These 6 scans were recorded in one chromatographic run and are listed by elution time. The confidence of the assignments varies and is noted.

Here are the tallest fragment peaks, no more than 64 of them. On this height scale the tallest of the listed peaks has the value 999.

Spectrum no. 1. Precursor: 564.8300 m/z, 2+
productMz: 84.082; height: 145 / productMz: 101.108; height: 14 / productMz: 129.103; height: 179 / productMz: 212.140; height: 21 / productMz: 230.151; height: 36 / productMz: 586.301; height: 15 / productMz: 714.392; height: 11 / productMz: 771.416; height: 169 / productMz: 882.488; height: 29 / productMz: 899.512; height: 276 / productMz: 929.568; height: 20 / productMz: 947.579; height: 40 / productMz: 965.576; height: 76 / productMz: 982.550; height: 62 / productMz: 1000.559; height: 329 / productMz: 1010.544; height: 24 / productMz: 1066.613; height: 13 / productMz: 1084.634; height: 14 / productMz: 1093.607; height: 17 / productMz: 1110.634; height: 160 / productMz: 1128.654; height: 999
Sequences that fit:
- KTKGKRFTY, 0.99
Precursor error: +0.3 ppm
Fragment assignments:
productMz: 84.082; height: 145; ion: immonium K-17 / productMz: 101.108; height: 14; ion: a1 / productMz: 129.103; height: 179; ion: unknown / productMz: 212.140; height: 21; ion: b2-18 / productMz: 230.151; height: 36; ion: b2 / productMz: 586.301; height: 15; ion: y4 / productMz: 714.392; height: 11; ion: y5 / productMz: 771.416; height: 169; ion: y6 / productMz: 882.488; height: 29; ion: y7-17 / productMz: 899.512; height: 276; ion: y7 / productMz: 929.568; height: 20; ion: b8-18 / productMz: 947.579; height: 40; ion: b8 / productMz: 965.576; height: 76; ion: unknown / productMz: 982.550; height: 62; ion: y8-18 / productMz: 1000.559; height: 329; ion: y8 / productMz: 1010.544; height: 24; ion: unknown / productMz: 1066.613; height: 13; ion: unknown / productMz: 1084.634; height: 14; ion: unknown / productMz: 1093.607; height: 17; ion: unknown / productMz: 1110.634; height: 160; ion: unknown / productMz: 1128.654; height: 999; ion: p

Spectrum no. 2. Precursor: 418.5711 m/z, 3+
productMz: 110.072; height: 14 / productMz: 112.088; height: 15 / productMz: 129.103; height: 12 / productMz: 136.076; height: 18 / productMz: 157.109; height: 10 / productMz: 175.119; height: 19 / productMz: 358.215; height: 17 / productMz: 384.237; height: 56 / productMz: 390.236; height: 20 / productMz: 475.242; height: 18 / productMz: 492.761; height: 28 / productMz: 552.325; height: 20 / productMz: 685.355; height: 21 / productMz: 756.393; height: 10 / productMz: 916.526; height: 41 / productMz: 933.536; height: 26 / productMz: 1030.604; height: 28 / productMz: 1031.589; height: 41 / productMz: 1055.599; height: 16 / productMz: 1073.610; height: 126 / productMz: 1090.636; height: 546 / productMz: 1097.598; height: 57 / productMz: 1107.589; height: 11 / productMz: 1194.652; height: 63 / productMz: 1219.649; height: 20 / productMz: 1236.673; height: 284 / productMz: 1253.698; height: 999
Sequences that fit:
- RLGGPAARHRY, 0.90
Precursor error: +1.1 ppm
Fragment assignments:
productMz: 110.072; height: 14; ion: immonium H / productMz: 112.088; height: 15; ion: immonium R-17 / productMz: 129.103; height: 12; ion: unknown / productMz: 136.076; height: 18; ion: immonium Y / productMz: 157.109; height: 10; ion: unknown / productMz: 175.119; height: 19; ion: unknown / productMz: 358.215; height: 17; ion: unknown / productMz: 384.237; height: 56; ion: b4 / productMz: 390.236; height: 20; ion: b8^2+ / productMz: 475.242; height: 18; ion: y3 / productMz: 492.761; height: 28; ion: y9^2+ / productMz: 552.325; height: 20; ion: b6 / productMz: 685.355; height: 21; ion: y5-17 / productMz: 756.393; height: 10; ion: y6-17 / productMz: 916.526; height: 41; ion: b9 / productMz: 933.536; height: 26; ion: unknown / productMz: 1030.604; height: 28; ion: unknown / productMz: 1031.589; height: 41; ion: unknown / productMz: 1055.599; height: 16; ion: b10-17 / productMz: 1073.610; height: 126; ion: unknown / productMz: 1090.636; height: 546; ion: unknown / productMz: 1097.598; height: 57; ion: y10 / productMz: 1107.589; height: 11; ion: unknown / productMz: 1194.652; height: 63; ion: unknown / productMz: 1219.649; height: 20; ion: unknown / productMz: 1236.673; height: 284; ion: unknown / productMz: 1253.698; height: 999; ion: p

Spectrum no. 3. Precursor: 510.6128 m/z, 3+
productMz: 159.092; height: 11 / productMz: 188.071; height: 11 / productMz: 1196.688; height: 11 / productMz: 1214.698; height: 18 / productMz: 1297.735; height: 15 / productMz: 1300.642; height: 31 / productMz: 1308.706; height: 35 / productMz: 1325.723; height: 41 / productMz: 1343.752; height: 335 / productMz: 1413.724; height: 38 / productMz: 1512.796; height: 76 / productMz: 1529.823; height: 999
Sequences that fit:
- VIRERKEREEW, 0.60
- other, 0.40
Fragment assignments:
productMz: 159.092; height: 11; ion: immonium W / productMz: 188.071; height: 11; ion: unknown / productMz: 1196.688; height: 11; ion: b9 / productMz: 1214.698; height: 18; ion: unknown / productMz: 1297.735; height: 15; ion: a10 / productMz: 1300.642; height: 31; ion: y9-17 / productMz: 1308.706; height: 35; ion: b10-17 / productMz: 1325.723; height: 41; ion: b10 / productMz: 1343.752; height: 335; ion: unknown / productMz: 1413.724; height: 38; ion: y10-17 / productMz: 1512.796; height: 76; ion: unknown / productMz: 1529.823; height: 999; ion: p

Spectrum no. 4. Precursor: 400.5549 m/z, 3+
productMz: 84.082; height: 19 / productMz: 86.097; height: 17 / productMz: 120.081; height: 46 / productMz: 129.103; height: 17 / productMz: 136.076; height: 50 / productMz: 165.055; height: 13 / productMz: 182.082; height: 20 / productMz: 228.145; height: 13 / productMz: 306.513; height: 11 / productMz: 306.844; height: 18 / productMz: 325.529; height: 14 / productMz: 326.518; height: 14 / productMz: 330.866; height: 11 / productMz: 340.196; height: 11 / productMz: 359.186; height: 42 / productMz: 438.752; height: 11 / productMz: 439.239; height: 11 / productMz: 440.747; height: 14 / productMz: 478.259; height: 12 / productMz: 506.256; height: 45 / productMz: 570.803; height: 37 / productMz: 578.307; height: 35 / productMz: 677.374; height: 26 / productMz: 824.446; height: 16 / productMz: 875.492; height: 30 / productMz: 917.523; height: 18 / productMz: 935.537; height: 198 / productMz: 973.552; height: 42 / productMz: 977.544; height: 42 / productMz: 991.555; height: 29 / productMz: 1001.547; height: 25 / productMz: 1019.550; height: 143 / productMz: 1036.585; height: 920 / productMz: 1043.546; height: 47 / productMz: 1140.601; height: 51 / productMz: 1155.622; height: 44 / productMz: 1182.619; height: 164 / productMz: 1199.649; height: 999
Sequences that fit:
- RAMFVRRTY, 0.90
Precursor error: +2.9 ppm
Fragment assignments:
productMz: 84.082; height: 19; ion: unknown / productMz: 86.097; height: 17; ion: unknown / productMz: 120.081; height: 46; ion: immonium F / productMz: 129.103; height: 17; ion: unknown / productMz: 136.076; height: 50; ion: immonium Y / productMz: 165.055; height: 13; ion: unknown / productMz: 182.082; height: 20; ion: y1 / productMz: 228.145; height: 13; ion: b2 / productMz: 306.513; height: 11; ion: unknown / productMz: 306.844; height: 18; ion: unknown / productMz: 325.529; height: 14; ion: unknown / productMz: 326.518; height: 14; ion: unknown / productMz: 330.866; height: 11; ion: unknown / productMz: 340.196; height: 11; ion: unknown / productMz: 359.186; height: 42; ion: b3 / productMz: 438.752; height: 11; ion: unknown / productMz: 439.239; height: 11; ion: unknown / productMz: 440.747; height: 14; ion: unknown / productMz: 478.259; height: 12; ion: a4 / productMz: 506.256; height: 45; ion: b4 / productMz: 570.803; height: 37; ion: unknown / productMz: 578.307; height: 35; ion: y4-17 / productMz: 677.374; height: 26; ion: y5-17 / productMz: 824.446; height: 16; ion: y6-17 / productMz: 875.492; height: 30; ion: unknown / productMz: 917.523; height: 18; ion: b7 / productMz: 935.537; height: 198; ion: unknown / productMz: 973.552; height: 42; ion: unknown / productMz: 977.544; height: 42; ion: unknown / productMz: 991.555; height: 29; ion: unknown / productMz: 1001.547; height: 25; ion: b8-17 / productMz: 1019.550; height: 143; ion: unknown / productMz: 1036.585; height: 920; ion: unknown / productMz: 1043.546; height: 47; ion: y8 / productMz: 1140.601; height: 51; ion: unknown / productMz: 1155.622; height: 44; ion: unknown / productMz: 1182.619; height: 164; ion: unknown / productMz: 1199.649; height: 999; ion: p

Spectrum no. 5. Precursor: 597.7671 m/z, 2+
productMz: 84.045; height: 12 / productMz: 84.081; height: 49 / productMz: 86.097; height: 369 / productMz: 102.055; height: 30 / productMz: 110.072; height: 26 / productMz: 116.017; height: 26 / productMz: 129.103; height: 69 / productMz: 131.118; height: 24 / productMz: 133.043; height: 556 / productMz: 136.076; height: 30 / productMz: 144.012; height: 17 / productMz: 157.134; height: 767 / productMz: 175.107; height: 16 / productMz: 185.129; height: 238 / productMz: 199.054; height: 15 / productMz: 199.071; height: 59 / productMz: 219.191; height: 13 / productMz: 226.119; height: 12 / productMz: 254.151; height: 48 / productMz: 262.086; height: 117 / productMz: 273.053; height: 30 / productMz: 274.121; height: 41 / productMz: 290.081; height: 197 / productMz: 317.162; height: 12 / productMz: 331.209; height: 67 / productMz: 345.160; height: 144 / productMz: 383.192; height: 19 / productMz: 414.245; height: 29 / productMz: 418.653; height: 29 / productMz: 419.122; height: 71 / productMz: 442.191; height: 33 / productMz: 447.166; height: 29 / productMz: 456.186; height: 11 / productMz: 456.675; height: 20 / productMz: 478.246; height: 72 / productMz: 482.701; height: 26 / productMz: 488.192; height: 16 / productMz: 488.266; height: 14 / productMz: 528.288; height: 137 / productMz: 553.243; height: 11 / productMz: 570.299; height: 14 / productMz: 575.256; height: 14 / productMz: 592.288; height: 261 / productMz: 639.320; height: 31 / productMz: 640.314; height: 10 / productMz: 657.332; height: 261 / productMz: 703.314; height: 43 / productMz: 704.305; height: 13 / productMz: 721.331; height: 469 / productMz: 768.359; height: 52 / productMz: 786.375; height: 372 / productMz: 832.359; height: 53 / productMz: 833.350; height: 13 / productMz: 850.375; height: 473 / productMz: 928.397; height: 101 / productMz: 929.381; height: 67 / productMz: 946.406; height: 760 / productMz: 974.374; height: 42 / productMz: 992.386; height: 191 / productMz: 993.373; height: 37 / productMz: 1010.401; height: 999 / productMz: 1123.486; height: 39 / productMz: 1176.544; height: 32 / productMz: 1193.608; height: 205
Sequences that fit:
- GALCEENM(ox)RGV, 0.99
Precursor error: +2.3 ppm
Fragment assignments:
productMz: 84.045; height: 12; ion: immonium E-18 / productMz: 84.081; height: 49; ion: unknown / productMz: 86.097; height: 369; ion: immonium L/I / productMz: 102.055; height: 30; ion: immonium E / productMz: 110.072; height: 26; ion: unknown / productMz: 116.017; height: 26; ion: unknown / productMz: 129.103; height: 69; ion: unknown / productMz: 131.118; height: 24; ion: unknown / productMz: 133.043; height: 556; ion: unknown / productMz: 136.076; height: 30; ion: unknown / productMz: 144.012; height: 17; ion: unknown / productMz: 157.134; height: 767; ion: unknown / productMz: 175.107; height: 16; ion: y2 / productMz: 185.129; height: 238; ion: unknown / productMz: 199.054; height: 15; ion: unknown / productMz: 199.071; height: 59; ion: unknown / productMz: 219.191; height: 13; ion: unknown / productMz: 226.119; height: 12; ion: unknown / productMz: 254.151; height: 48; ion: unknown / productMz: 262.086; height: 117; ion: unknown / productMz: 273.053; height: 30; ion: unknown / productMz: 274.121; height: 41; ion: unknown / productMz: 290.081; height: 197; ion: unknown / productMz: 317.162; height: 12; ion: a4 / productMz: 331.209; height: 67; ion: y3 / productMz: 345.160; height: 144; ion: b4 / productMz: 383.192; height: 19; ion: unknown / productMz: 414.245; height: 29; ion: y4-64 / productMz: 418.653; height: 29; ion: unknown / productMz: 419.122; height: 71; ion: unknown / productMz: 442.191; height: 33; ion: unknown / productMz: 447.166; height: 29; ion: unknown / productMz: 456.186; height: 11; ion: unknown / productMz: 456.675; height: 20; ion: unknown / productMz: 478.246; height: 72; ion: y4 / productMz: 482.701; height: 26; ion: unknown / productMz: 488.192; height: 16; ion: unknown / productMz: 488.266; height: 14; ion: unknown / productMz: 528.288; height: 137; ion: y5-64 / productMz: 553.243; height: 11; ion: unknown / productMz: 570.299; height: 14; ion: unknown / productMz: 575.256; height: 14; ion: y5-17 / productMz: 592.288; height: 261; ion: y5 / productMz: 639.320; height: 31; ion: unknown / productMz: 640.314; height: 10; ion: unknown / productMz: 657.332; height: 261; ion: y6-64 / productMz: 703.314; height: 43; ion: y6-18 / productMz: 704.305; height: 13; ion: y6-17 / productMz: 721.331; height: 469; ion: y6 / productMz: 768.359; height: 52; ion: unknown / productMz: 786.375; height: 372; ion: y7-64 / productMz: 832.359; height: 53; ion: y7-18 / productMz: 833.350; height: 13; ion: y7-17 / productMz: 850.375; height: 473; ion: y7 / productMz: 928.397; height: 101; ion: unknown / productMz: 929.381; height: 67; ion: unknown / productMz: 946.406; height: 760; ion: unknown / productMz: 974.374; height: 42; ion: unknown / productMz: 992.386; height: 191; ion: unknown / productMz: 993.373; height: 37; ion: unknown / productMz: 1010.401; height: 999; ion: unknown / productMz: 1123.486; height: 39; ion: unknown / productMz: 1176.544; height: 32; ion: unknown / productMz: 1193.608; height: 205; ion: unknown

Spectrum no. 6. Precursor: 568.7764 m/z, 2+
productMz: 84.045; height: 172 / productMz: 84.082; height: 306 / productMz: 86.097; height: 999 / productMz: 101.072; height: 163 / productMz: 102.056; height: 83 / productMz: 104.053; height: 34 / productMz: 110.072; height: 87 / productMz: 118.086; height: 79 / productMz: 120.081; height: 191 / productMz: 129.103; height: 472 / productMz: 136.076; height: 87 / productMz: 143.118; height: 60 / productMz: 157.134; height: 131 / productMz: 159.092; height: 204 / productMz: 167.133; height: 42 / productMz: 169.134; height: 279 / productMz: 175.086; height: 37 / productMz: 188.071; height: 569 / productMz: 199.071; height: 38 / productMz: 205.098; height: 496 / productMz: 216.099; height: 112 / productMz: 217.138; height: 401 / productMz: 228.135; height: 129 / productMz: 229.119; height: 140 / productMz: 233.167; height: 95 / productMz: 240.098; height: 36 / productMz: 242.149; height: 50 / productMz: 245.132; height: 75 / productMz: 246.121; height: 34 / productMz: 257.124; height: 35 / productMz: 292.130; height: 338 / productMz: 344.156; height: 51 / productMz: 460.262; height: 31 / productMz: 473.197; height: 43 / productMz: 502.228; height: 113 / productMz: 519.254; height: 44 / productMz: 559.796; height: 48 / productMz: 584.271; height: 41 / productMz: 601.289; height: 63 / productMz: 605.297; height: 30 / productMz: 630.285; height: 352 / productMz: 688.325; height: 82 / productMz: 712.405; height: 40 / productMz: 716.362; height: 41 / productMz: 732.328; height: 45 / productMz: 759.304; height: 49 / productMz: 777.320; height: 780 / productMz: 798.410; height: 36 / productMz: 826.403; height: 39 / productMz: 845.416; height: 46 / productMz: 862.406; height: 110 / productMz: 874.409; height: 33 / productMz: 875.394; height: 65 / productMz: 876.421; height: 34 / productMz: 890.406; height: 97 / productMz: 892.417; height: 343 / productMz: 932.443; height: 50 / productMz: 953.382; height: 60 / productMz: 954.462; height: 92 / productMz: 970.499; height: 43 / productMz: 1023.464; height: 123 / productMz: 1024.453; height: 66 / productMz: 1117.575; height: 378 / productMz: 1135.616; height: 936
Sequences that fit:
- IMKSQQESW, 0.99
Precursor error: +4.4 ppm
Fragment assignments:
productMz: 84.045; height: 172; ion: immonium E-18 / productMz: 84.082; height: 306; ion: immonium K-17 / productMz: 86.097; height: 999; ion: immonium L/I / productMz: 101.072; height: 163; ion: immonium Q / productMz: 102.056; height: 83; ion: immonium E / productMz: 104.053; height: 34; ion: immonium M / productMz: 110.072; height: 87; ion: unknown / productMz: 118.086; height: 79; ion: unknown / productMz: 120.081; height: 191; ion: unknown / productMz: 129.103; height: 472; ion: unknown / productMz: 136.076; height: 87; ion: unknown / productMz: 143.118; height: 60; ion: unknown / productMz: 157.134; height: 131; ion: unknown / productMz: 159.092; height: 204; ion: immonium W / productMz: 167.133; height: 42; ion: unknown / productMz: 169.134; height: 279; ion: unknown / productMz: 175.086; height: 37; ion: unknown / productMz: 188.071; height: 569; ion: unknown / productMz: 199.071; height: 38; ion: unknown / productMz: 205.098; height: 496; ion: y1 / productMz: 216.099; height: 112; ion: unknown / productMz: 217.138; height: 401; ion: a2 / productMz: 228.135; height: 129; ion: unknown / productMz: 229.119; height: 140; ion: unknown / productMz: 233.167; height: 95; ion: unknown / productMz: 240.098; height: 36; ion: unknown / productMz: 242.149; height: 50; ion: unknown / productMz: 245.132; height: 75; ion: b2 / productMz: 246.121; height: 34; ion: unknown / productMz: 257.124; height: 35; ion: unknown / productMz: 292.130; height: 338; ion: y2 / productMz: 344.156; height: 51; ion: internal SQQ / productMz: 460.262; height: 31; ion: b4 / productMz: 473.197; height: 43; ion: internal SQQE / productMz: 502.228; height: 113; ion: unknown / productMz: 519.254; height: 44; ion: unknown / productMz: 559.796; height: 48; ion: unknown / productMz: 584.271; height: 41; ion: unknown / productMz: 601.289; height: 63; ion: unknown / productMz: 605.297; height: 30; ion: unknown / productMz: 630.285; height: 352; ion: unknown / productMz: 688.325; height: 82; ion: unknown / productMz: 712.405; height: 40; ion: unknown / productMz: 716.362; height: 41; ion: b6 / productMz: 732.328; height: 45; ion: unknown / productMz: 759.304; height: 49; ion: unknown / productMz: 777.320; height: 780; ion: unknown / productMz: 798.410; height: 36; ion: unknown / productMz: 826.403; height: 39; ion: unknown / productMz: 845.416; height: 46; ion: b7 / productMz: 862.406; height: 110; ion: unknown / productMz: 874.409; height: 33; ion: y7-18 / productMz: 875.394; height: 65; ion: y7-17 / productMz: 876.421; height: 34; ion: unknown / productMz: 890.406; height: 97; ion: unknown / productMz: 892.417; height: 343; ion: y7 / productMz: 932.443; height: 50; ion: b8 / productMz: 953.382; height: 60; ion: unknown / productMz: 954.462; height: 92; ion: unknown / productMz: 970.499; height: 43; ion: unknown / productMz: 1023.464; height: 123; ion: y8 / productMz: 1024.453; height: 66; ion: unknown / productMz: 1117.575; height: 378; ion: unknown / productMz: 1135.616; height: 936; ion: unknown

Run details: Source species: Homo sapiens. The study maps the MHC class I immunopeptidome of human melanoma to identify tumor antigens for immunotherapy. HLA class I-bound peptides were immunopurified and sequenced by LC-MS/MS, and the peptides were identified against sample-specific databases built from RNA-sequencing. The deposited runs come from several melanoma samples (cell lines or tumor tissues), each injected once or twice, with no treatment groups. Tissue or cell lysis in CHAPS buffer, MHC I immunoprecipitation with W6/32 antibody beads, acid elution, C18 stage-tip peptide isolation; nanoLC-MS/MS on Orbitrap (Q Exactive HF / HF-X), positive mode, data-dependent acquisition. Recorded for this sample: extract: MHC class I immunoprecipitated peptides. Sample preparation did not include digestion with a protease.